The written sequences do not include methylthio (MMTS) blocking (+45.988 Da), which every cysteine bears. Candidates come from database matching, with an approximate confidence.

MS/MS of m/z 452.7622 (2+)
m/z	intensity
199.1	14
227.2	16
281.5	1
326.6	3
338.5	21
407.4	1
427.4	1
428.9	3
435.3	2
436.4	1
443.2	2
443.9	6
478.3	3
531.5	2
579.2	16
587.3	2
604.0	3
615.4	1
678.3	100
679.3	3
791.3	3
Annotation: 478.3 = y(4); 579.2 = y(5) +T; 678.3 = y(6) +V; 791.3 = y(7) +L; 227.2 = b(2) +LL; 427.4 = b(4) +VT; 199.1 = a(2); 443.9 = prec-H2O++; 679.3 = y(6) isotope
Rank 1: LLVTAMEK
Conf.: 0.99
PTMs: none | Calculated monoisotopic mass: 903.5099 Da | Error: -0.1 ppm | Neutral mass: 903.510 Da | Residues whose order the peaks leave open: A5-K8

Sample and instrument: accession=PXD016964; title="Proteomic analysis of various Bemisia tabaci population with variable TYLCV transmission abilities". Sample source (organism): Bemisia tabaci. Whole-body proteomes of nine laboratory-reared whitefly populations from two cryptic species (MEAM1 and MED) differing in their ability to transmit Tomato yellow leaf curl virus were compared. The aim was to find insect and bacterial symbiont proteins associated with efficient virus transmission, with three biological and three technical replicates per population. The enzyme used for digestion was trypsin. The experiment used LTQ Orbitrap Velos as its mass spectrometer. Low-resolution MS/MS; allow 0.5 m/z on fragment masses.